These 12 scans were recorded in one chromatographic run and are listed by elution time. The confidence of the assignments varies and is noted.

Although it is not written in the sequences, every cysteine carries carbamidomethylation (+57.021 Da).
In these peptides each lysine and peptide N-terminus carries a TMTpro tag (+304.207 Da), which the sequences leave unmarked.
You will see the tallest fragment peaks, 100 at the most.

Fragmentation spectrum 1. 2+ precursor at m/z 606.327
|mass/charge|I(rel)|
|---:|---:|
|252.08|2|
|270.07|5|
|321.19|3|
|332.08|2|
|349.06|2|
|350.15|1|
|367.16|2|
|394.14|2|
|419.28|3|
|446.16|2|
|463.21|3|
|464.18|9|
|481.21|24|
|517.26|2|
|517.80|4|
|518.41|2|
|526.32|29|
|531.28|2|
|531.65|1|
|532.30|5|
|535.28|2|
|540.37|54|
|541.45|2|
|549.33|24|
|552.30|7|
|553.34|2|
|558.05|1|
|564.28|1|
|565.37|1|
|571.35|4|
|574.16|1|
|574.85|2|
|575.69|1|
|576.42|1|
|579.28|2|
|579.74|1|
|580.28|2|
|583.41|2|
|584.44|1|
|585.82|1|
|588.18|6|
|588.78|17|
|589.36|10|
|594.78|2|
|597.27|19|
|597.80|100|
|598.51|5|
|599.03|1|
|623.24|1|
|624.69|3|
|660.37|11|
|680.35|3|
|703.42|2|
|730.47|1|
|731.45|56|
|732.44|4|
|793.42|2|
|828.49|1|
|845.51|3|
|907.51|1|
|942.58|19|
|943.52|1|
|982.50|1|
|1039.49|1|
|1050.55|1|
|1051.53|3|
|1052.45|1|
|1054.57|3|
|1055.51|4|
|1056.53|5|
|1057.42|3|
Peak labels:
270.07  y2 +HN
481.21  y4 +PN
552.30  y5 +A
680.35  y7 +GA
419.28  b1 +N
532.30  b2 +I
589.36  b3 +G
660.37  b4 +A
731.45  b5 +A
942.58  b7 +PN
540.37  b8 2+ +H
463.21  y4-H2O
464.18  y4-NH3
571.35  b3-H2O
1051.53  a8
597.80  p-H2O 2+
553.34  y5 M+1
732.44  b5 M+1
943.52  b7 M+1
Putative peptide: NIGAAPNHN
Assignment confidence: 0.99

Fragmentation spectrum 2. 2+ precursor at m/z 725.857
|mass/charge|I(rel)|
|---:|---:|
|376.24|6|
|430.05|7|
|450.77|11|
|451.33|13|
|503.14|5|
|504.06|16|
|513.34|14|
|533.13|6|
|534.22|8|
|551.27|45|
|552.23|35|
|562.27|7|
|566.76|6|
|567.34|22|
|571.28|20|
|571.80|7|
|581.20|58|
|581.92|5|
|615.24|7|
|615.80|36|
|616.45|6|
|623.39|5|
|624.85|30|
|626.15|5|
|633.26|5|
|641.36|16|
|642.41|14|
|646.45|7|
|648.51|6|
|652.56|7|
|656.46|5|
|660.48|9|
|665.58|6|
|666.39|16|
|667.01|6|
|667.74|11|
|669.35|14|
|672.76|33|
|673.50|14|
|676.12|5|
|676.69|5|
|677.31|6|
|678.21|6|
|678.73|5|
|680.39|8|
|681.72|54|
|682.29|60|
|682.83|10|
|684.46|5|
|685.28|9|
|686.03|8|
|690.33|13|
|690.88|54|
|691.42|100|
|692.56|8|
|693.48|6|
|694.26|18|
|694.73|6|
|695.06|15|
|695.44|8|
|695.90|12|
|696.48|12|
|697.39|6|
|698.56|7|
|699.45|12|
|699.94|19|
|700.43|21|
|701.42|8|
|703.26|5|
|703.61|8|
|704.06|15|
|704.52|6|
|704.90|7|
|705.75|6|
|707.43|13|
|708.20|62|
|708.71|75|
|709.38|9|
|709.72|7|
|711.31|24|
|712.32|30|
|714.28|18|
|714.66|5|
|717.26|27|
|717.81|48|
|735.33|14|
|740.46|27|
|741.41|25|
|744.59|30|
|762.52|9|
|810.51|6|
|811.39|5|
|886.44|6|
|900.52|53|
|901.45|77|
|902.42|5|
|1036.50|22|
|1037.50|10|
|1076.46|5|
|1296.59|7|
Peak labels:
551.27  y5
711.31  y6 +C
810.51  y7 +V
376.24  b1 +A
513.34  b2 +H
641.36  b3 +Q
740.46  b4 +V
900.52  b5 +C
534.22  y5-NH3
694.26  y6-NH3
623.39  b3-H2O
717.81  p-NH3 2+
Putative peptide: AHQVCPYSNA
Assignment confidence: 0.99

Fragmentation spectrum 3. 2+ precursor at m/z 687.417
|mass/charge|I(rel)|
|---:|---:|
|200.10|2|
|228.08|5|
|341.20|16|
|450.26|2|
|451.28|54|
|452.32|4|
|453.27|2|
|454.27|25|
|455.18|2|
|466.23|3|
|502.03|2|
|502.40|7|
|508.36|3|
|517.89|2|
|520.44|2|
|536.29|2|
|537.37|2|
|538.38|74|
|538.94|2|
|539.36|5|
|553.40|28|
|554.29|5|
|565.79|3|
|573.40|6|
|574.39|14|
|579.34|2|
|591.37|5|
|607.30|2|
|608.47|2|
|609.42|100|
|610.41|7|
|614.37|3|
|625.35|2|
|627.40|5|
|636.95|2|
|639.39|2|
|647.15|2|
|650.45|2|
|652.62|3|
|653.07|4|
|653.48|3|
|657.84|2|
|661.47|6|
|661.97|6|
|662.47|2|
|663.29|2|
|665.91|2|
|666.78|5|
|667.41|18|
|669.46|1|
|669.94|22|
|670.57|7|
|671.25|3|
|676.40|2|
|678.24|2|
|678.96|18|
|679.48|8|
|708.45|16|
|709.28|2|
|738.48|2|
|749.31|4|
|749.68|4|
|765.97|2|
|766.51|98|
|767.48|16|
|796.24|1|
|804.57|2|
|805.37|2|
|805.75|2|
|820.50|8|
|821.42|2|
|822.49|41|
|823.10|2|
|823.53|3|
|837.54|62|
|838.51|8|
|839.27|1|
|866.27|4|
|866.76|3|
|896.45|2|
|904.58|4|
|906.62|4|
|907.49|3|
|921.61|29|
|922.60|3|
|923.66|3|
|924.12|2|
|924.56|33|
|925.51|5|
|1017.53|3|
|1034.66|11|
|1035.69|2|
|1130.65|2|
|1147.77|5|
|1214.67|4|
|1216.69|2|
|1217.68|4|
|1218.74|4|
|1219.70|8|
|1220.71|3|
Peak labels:
451.28  y1 +K
508.36  y2 +G
708.45  y4 +EA
553.40  b2 +FT
804.57  y5-NH3
904.58  y6-H2O
554.29  b2 M+1
709.28  y4 M+1
Putative peptide: FTLEAGK
Assignment confidence: 0.80

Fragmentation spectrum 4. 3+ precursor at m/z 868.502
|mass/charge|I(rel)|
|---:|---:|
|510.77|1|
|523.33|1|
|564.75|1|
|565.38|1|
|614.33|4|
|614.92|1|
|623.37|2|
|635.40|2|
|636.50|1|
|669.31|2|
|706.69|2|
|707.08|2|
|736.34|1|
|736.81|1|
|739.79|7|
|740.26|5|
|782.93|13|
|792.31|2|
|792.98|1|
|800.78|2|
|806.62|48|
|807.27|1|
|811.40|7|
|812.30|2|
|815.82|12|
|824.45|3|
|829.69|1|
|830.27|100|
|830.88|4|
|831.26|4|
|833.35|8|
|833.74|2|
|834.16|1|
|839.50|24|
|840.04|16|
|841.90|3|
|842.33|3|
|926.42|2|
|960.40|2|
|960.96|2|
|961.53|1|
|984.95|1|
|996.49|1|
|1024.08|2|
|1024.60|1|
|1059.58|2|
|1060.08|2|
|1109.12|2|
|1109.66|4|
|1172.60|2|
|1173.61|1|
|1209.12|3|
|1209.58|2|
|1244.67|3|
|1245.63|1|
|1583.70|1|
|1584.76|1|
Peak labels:
833.35  b6
623.37  b10 2+
839.50  b11 2+ +K
1024.08  b15 2+
1059.58  b16 2+ +A
1109.12  b17 2+ +V
1209.12  b19 2+ +EA
806.62  b19 3+
1244.67  b20 2+ +A
811.40  y9-H2O
614.33  b10-H2O 2+
830.27  b11-H2O 2+ or b20 3+
812.30  y9-H2O M+1
Putative peptide: VSSGTPVITVKPNSAAVEAAP
Assignment confidence: 0.99

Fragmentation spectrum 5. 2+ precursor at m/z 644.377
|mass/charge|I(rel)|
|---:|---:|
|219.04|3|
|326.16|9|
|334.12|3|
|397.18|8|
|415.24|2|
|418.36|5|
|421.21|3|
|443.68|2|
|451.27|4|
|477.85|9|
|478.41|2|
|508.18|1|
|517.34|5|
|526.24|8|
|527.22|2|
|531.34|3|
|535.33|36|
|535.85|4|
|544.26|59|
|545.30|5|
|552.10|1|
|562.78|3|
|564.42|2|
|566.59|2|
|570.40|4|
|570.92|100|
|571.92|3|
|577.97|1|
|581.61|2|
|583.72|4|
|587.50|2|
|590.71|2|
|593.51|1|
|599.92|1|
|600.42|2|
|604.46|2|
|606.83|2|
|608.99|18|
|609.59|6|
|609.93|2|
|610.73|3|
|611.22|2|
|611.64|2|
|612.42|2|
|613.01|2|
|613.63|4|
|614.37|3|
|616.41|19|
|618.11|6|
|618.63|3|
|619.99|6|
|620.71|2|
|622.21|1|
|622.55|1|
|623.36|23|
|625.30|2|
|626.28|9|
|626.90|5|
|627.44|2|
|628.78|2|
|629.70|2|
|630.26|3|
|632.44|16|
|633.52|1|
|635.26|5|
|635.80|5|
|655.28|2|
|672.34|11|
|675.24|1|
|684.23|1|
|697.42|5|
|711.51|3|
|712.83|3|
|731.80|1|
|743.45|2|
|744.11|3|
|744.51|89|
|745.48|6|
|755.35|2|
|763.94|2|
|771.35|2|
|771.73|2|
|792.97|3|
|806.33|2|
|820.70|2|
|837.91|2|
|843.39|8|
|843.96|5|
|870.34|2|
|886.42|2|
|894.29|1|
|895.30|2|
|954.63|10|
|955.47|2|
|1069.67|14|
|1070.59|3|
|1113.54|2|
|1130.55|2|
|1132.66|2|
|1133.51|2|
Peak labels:
219.04  y2 +AE
334.12  y3 +D
544.26  y5 +PL
672.34  y6 +Q
418.36  b1 +I
517.34  b2 +V
616.41  b3 +V
744.51  b4 +Q
954.63  b6 +PL
1069.67  b7 +D
526.24  y5-H2O
527.22  y5-H2O M+1
545.30  y5 M+1
745.48  b4 M+1
955.47  b6 M+1
1070.59  b7 M+1
Putative peptide: IVVQPLDAE
Assignment confidence: 0.99

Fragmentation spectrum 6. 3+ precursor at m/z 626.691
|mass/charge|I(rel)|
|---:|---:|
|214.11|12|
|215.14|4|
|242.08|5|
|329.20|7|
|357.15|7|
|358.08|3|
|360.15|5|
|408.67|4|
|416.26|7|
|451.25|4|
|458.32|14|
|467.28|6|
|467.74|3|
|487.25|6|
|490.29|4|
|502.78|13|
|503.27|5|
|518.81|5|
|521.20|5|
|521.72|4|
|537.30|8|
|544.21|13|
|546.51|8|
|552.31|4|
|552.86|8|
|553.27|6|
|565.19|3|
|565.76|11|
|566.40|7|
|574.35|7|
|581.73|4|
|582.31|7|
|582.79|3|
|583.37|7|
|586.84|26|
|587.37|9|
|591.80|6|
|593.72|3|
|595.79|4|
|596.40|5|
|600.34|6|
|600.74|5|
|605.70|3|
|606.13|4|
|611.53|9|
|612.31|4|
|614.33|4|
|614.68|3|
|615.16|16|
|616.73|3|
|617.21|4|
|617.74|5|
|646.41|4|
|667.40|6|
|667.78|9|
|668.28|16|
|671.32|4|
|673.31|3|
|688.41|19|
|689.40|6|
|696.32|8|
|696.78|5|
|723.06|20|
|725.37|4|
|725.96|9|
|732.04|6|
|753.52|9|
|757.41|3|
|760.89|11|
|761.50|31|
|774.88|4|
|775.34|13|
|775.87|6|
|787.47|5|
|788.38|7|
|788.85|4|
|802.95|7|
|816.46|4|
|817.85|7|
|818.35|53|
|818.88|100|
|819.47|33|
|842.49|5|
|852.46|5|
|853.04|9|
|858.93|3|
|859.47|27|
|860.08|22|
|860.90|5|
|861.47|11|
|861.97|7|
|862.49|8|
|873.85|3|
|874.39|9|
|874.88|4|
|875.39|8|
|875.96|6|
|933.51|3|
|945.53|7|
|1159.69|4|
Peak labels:
416.26  y3 +LQR
487.25  y4 +A
574.35  y5 +S
688.41  y6 +N
787.47  y7 +V
874.39  y8 +S
945.53  y9 +A
646.41  b3 +LID
933.51  b6 +TSV
502.78  b7 2+ +A
696.32  b11 2+
586.84  b9-H2O 2+
723.06  b12-H2O 2+
689.40  y6 M+1
Putative peptide: LIDTSVASVNSALQR
Assignment confidence: 0.90

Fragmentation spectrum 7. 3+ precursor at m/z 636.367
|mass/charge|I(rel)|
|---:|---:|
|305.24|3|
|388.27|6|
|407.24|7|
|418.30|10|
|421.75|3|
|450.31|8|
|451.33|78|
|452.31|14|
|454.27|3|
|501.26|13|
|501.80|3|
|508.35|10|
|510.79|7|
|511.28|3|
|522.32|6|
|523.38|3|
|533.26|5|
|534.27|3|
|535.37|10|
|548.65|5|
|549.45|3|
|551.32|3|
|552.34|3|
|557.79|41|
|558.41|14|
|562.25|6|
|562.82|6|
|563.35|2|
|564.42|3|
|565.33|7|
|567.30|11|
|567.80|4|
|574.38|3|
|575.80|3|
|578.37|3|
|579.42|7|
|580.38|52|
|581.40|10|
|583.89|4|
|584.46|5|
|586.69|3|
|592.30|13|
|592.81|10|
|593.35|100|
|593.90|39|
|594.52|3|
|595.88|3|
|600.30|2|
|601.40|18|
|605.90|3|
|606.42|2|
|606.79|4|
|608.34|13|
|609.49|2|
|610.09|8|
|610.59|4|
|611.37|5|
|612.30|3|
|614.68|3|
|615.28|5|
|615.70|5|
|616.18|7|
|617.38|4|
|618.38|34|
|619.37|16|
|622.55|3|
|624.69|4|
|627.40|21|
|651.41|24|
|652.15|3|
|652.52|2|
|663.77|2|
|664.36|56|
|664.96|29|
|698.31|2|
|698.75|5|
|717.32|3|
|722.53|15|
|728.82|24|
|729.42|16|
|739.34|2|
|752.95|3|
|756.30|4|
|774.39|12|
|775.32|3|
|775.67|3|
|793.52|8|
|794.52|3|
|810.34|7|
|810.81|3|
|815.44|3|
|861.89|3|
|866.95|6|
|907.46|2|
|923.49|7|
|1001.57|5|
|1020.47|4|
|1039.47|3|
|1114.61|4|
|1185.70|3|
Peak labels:
451.33  y1 +K
580.38  y2 +E
651.41  y3 +A
722.53  y4 +A
793.52  y5 +A
418.30  b1 +L
815.44  b5
1001.57  b6 +W
501.26  b6 2+
1114.61  b7 +L
557.79  b7 2+
1185.70  b8 +A
593.35  b8 2+
664.36  b10 2+ +AA
728.82  b11 2+ +E
452.31  y1 M+1
581.40  y2 M+1
794.52  y5 M+1
Putative peptide: LPN[Deamidated]GQWLAAAEK
Assignment confidence: 0.85
Lower-ranked matches: LPNGQ[Deamidated]WLAAAEK [0.05]

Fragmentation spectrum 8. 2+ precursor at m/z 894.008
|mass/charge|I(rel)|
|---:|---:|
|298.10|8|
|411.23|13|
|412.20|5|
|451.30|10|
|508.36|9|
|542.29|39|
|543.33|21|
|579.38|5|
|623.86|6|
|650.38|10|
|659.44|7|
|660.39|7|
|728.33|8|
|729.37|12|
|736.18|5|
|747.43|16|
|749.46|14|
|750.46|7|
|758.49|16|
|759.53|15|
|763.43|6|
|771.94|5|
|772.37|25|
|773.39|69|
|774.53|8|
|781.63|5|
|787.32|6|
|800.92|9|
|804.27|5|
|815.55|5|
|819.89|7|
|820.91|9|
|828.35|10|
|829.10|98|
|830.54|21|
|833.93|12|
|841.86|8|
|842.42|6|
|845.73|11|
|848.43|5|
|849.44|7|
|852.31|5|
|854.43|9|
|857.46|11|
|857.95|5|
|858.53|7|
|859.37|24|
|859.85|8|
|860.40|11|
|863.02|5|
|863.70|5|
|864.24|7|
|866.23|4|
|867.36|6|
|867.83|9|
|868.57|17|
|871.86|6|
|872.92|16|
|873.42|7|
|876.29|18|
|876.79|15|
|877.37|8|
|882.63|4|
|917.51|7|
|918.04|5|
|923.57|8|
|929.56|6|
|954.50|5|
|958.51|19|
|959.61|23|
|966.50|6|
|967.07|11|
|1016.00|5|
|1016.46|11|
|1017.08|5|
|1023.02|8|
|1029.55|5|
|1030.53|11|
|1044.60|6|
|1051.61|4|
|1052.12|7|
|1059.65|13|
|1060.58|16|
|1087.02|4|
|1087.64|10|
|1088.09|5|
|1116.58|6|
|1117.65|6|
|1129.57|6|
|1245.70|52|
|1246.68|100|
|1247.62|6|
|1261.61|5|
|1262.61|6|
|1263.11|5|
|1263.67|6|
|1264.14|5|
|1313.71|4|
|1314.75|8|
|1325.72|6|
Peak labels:
542.29  y5
728.33  y7 +GE
1029.55  y10 +TVT
659.44  b4
758.49  b5 +V
859.37  b6 +T
958.51  b7 +V
1059.65  b8 +T
1116.58  b9 +G
1245.70  b10 +E
1314.75  a11
Putative peptide: GTPVVTVTGEPAELL
Assignment confidence: 0.99

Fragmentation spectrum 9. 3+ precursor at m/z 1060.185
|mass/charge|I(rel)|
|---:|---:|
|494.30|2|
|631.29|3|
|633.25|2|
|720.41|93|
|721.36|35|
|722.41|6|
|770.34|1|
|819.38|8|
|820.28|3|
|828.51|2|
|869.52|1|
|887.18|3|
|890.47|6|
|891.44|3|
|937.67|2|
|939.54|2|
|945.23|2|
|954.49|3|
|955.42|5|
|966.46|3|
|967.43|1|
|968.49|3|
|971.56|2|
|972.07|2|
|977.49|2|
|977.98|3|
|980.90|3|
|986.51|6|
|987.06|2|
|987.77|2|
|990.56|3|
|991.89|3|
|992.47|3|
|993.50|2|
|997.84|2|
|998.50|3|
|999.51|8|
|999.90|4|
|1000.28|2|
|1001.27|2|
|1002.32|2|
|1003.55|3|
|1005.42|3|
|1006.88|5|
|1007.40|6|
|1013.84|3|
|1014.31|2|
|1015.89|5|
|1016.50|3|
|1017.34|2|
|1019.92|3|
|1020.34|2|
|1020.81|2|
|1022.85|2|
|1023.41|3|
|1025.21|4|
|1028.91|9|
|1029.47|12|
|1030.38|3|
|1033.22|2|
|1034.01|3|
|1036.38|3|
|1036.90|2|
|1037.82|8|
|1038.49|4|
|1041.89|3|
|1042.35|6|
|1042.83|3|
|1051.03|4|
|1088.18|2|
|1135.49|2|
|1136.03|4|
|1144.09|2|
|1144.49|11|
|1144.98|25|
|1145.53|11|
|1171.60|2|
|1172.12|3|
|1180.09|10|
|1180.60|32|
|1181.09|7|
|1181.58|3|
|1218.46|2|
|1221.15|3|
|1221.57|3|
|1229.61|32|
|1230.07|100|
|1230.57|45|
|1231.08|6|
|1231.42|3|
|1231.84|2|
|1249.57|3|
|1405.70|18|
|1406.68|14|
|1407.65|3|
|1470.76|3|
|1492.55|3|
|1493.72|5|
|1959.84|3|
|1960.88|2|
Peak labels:
494.30  y4
720.41  y6 +PE
819.38  y7 +V
890.47  y8 +A
1003.55  y9 +I
887.18  y17 2+
1029.47  y20 2+ +EGV
1005.42  b6
1249.57  b8 +DE
1405.70  b10 +GV
1959.84  b16
1144.98  b19 2+ +SQI
1180.09  b20 2+ +A
1230.07  b21 2+ +V
986.51  y9-NH3
721.36  y6 M+1
820.28  y7 M+1
1406.68  b10 M+1
1960.88  b16 M+1
Putative peptide: AAWEENDEGVSPLDAASQIAVPEFDGR via the M+1 peak
Assignment confidence: 0.98

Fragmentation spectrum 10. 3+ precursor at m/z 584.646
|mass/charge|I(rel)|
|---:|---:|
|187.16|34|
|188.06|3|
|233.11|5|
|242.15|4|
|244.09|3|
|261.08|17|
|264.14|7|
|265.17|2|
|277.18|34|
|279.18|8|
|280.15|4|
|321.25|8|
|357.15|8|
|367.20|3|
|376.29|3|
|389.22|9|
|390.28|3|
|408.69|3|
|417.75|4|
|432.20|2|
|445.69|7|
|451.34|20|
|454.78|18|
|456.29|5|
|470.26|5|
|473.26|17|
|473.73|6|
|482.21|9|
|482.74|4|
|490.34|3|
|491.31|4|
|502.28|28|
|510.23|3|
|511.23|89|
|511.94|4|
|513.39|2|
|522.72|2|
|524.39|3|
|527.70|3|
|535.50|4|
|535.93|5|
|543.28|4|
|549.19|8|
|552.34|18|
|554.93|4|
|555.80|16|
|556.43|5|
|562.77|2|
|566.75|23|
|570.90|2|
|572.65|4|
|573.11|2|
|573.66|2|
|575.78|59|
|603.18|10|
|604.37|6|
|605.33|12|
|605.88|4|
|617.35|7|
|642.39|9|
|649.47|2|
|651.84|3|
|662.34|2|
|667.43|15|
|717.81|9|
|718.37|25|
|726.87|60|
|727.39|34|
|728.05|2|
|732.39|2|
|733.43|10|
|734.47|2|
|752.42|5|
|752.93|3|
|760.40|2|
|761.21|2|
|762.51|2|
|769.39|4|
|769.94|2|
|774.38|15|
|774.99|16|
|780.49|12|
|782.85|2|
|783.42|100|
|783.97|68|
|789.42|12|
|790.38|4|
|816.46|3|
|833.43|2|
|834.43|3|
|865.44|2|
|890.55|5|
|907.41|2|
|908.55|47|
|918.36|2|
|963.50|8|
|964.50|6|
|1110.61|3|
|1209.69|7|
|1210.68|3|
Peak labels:
187.16  y2 +PA
543.28  y5 +NEI
642.39  y6 +V
789.42  y7 +F
918.36  y8 +E
491.31  b1 +W
733.43  b3 +IE
834.43  b4 +T
963.50  b5 +E
1110.61  b6 +F
555.80  b6 2+
1209.69  b7 +V
605.33  b7 2+
726.87  b9 2+ +NE
783.42  b10 2+ +I
816.46  b4-H2O
717.81  b9-H2O 2+
774.38  b10-H2O 2+
734.47  b3 M+1
790.38  y7 M+1
964.50  b5 M+1
1210.68  b7 M+1
Putative peptide: WIETEFVNEIPA
Assignment confidence: 0.90

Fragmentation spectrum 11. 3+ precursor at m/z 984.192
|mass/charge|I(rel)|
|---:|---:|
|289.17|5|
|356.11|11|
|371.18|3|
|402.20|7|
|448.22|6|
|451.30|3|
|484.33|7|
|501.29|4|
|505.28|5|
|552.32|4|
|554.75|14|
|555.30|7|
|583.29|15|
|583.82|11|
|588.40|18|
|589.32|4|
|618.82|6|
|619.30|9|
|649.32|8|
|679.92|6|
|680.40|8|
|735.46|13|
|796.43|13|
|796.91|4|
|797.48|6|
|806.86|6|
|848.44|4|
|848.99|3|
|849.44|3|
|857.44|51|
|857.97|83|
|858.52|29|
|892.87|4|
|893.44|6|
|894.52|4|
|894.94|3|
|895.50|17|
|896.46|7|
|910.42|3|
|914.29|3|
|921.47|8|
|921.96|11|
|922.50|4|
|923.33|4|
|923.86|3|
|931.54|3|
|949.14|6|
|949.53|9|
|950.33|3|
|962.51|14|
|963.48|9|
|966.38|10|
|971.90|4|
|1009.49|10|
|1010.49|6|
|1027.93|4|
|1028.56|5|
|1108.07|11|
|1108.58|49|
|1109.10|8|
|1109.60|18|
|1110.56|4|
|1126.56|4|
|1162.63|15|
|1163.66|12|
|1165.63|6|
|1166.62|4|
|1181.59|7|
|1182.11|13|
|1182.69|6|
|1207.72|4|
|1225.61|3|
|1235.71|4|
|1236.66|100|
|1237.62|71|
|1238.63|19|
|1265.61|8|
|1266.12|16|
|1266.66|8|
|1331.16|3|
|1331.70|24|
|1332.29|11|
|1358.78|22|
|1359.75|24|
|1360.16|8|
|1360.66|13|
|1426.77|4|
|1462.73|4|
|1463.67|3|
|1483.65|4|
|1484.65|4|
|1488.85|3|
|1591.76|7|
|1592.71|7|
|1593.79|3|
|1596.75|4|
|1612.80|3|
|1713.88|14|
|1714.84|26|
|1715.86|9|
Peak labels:
289.17  y3 +GGR
402.20  y4 +I
501.29  y5 +V
588.40  y6 +S
735.46  y7 +F
962.51  y9 +NL
1162.63  y11 +SL
1358.78  y13 +PV
679.92  y13 2+
1713.88  y16 +PEE
857.44  y16 2+
921.96  y18 2+ +GA
1028.56  y20 2+ +N[Deamidated]V
649.32  b4
796.43  b5 +F
895.50  b6 +V
583.82  b9 2+ +N[Deamidated]VG
619.30  b10 2+ +A
796.91  b13 2+ +PEE
894.94  b15 2+ +PV
1108.58  b19 2+
1182.11  b20 2+ +F
1225.61  b21 2+ +S
1331.70  b23 2+ +VI
484.33  y5-NH3
1266.12  b22-H2O 2+
589.32  y6 M+1
896.46  b6 M+1
963.48  y9 M+1
1163.66  y11 M+1
Putative peptide: TDGAFVN[Deamidated]VGAPEEPVSLNLFSVIGGR
Assignment confidence: 0.50
Lower-ranked matches: TDGAFVNVGAPEEPVSLNLFSVIGGR via the M+1 peak [0.35]

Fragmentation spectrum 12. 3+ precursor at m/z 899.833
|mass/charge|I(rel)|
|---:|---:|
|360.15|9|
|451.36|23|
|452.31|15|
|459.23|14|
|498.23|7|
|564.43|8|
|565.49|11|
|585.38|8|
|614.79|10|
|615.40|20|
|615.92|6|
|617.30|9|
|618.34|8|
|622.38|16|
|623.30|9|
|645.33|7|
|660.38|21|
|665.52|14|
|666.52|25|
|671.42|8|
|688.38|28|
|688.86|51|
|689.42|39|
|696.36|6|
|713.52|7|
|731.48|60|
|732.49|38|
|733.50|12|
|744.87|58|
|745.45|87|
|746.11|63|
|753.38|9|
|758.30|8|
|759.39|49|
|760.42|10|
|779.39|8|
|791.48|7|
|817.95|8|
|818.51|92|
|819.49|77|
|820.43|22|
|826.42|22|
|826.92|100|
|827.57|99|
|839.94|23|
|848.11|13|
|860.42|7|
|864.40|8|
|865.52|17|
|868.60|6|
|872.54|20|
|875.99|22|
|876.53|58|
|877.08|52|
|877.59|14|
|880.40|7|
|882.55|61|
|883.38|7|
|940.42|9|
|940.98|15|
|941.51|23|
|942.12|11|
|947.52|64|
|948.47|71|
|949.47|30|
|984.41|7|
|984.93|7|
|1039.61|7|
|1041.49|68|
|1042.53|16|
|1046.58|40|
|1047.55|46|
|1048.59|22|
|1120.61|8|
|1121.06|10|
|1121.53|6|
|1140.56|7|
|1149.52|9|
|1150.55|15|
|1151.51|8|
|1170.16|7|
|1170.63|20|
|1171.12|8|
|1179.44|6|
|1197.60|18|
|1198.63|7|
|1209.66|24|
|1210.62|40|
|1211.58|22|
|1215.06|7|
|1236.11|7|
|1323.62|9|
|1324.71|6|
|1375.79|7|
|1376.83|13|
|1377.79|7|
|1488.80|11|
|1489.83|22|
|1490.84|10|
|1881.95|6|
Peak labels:
360.15  y3 +QGR
459.23  y4 +V
622.38  y5 +Y
818.51  y7 +PV
947.52  y8 +E
1046.58  y9 +V
1209.66  y10 +Y
1140.56  y20 2+
731.48  b4
941.51  b6 +PL
1375.79  b10
688.86  b10 2+
1488.80  b11 +L
744.87  b11 2+
826.92  b12 2+ +Y
875.99  b13 2+ +V
940.98  b14 2+ +E
713.52  b4-H2O
1039.61  b7-NH3
1210.62  b9-H2O
623.30  y5 M+1
1211.58  b9-H2O M+1
Putative peptide: LLTVPLDDGFLYVEPVYVQGR
Assignment confidence: 0.90

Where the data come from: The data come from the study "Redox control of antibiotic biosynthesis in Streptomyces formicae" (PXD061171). The sample material stems from Streptomyces formicae. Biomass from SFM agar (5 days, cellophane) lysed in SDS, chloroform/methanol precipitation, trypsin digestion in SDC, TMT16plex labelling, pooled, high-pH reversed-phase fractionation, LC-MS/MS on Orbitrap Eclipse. The sample: material: whole-cell biomass; medium: SFM agar; time: 5 days growth. Proteins were subjected to digestion with trypsin. Precursors were fragmented using CID; instrument: Orbitrap Eclipse. Fragments were measured at unit resolution, so match them within 0.5 m/z.